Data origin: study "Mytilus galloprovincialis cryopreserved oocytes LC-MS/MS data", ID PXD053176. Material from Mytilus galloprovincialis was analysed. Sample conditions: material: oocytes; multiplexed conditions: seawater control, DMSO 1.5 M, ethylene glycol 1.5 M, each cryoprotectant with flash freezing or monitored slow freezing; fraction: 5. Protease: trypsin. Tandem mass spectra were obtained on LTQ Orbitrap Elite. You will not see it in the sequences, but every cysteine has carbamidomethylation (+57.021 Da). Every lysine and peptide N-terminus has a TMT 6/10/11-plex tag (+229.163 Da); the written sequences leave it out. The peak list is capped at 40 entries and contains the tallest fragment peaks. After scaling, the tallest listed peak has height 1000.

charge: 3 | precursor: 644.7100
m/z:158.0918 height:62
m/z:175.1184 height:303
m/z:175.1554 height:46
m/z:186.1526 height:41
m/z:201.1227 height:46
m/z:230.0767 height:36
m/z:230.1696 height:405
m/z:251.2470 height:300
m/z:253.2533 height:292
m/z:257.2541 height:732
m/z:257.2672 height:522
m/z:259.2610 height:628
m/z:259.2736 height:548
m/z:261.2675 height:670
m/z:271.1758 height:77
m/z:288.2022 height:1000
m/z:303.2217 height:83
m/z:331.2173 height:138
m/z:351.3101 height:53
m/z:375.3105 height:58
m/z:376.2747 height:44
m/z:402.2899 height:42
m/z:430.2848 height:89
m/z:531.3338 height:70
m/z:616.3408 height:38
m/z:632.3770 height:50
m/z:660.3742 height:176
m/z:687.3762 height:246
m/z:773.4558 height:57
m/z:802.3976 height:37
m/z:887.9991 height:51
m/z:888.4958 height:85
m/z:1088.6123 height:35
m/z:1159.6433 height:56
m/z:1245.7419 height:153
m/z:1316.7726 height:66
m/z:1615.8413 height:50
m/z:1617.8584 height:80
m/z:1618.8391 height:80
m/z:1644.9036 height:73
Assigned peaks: 158.0918 is y1-NH3, 175.1184 is y1, 230.1696 is cleaved tag, 271.1758 is y2-NH3, 288.2022 is y2, 303.2217 is a1, 331.2173 is b1, 402.2899 is a2, 430.2848 is b2, 531.3338 is b3, 616.3408 is y5, 632.3770 is a4, 660.3742 is b4, 687.3762 is y6, 773.4558 is b5, 802.3976 is y7, 1159.6433 is y8, 1245.7419 is b7, 1316.7726 is b8, 1644.9036 is b11
Candidate sequences:
* TVTEIKDAVNDLR | confident
Elemental formula: C78[13C]8H148N20[15N]2O27; Explained intensity: 42%; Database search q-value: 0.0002; Protein's organism: Mytilus galloprovincialis; Neutral mass: 1931.108 Da; Order not fixed by the main ion series: V9-D11